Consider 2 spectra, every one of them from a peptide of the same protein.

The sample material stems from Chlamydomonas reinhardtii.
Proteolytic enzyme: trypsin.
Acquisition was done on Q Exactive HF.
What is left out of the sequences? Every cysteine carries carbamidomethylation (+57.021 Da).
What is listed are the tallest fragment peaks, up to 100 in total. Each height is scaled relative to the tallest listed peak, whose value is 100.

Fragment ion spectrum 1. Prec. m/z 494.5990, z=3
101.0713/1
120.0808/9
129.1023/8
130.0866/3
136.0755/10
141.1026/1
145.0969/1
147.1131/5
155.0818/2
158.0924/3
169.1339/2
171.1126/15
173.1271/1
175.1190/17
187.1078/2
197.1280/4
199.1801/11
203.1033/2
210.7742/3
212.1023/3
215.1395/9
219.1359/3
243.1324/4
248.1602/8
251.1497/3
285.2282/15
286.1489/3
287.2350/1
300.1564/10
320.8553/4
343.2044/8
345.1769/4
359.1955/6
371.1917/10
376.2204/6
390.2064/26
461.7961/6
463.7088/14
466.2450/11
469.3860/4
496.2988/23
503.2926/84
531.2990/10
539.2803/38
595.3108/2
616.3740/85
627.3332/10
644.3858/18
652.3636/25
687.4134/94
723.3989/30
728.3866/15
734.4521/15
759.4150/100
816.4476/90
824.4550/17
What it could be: {"LESSGALTALYQTK": "firm"}
Peak identities:
- 539.2803: y4
- 723.3989: y6
- 652.3636: y5
- 824.4550: y7
- 136.0755: imm. Y
- 215.1395: a2
- 129.1023: y1-18
- 248.1602: y2
- 359.1955: y3-17
- 376.2204: y3
- 147.1131: y1
- 243.1324: b2
- 130.0866: y1-17
- 101.0713: imm. Q
Likely interfering peptide: GLEAILSQR, charge 2, m/z 493.78; its peaks: b2 171.1126, y1 175.1190, b3 300.1564, b4 371.1917, y3 390.2064, y4 503.2926, y5 616.3740, y6 687.4134

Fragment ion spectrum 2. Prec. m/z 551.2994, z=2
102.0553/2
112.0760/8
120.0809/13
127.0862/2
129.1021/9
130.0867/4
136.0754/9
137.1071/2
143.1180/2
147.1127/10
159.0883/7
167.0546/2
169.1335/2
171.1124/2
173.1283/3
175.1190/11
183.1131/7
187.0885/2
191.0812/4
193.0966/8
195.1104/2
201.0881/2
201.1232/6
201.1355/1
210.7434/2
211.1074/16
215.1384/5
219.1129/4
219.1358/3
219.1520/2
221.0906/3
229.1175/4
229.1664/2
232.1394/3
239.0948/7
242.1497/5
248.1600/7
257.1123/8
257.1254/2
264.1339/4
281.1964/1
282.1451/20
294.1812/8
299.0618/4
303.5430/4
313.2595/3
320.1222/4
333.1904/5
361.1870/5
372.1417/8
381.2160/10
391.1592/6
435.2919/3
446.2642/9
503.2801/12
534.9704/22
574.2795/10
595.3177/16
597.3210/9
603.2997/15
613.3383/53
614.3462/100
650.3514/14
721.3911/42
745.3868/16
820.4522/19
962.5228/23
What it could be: {"(ac)-PAAVAFGDIAK": "firm"}
Peak identities:
- 721.3911: y7
- 962.5228: y10
- 282.1451: b3
- 820.4522: y8
- 211.1074: b2
- 650.3514: y6
- 120.0809: imm. F
- 503.2801: y5
- 381.2160: b4
- 147.1127: y1
- 129.1021: y1-18
- 446.2642: y4
- 193.0966: b2-18
- 112.0760: a1
- 183.1131: a2
- 201.1232: y2-17
- 391.1592: internal-AFGD
- 242.1497: internal-AAV
- 264.1339: b3-18
- 320.1222: internal-FGD
- 130.0867: y1-17

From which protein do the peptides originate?
Uncharacterized protein (CHLRE_01g013700v5, A8HPF4).

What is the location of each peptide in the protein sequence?
PAAVAFGDIAK (2-12), LESSGALTALYQTK (236-249).

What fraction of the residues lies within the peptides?
25 of its 280 residues (9%).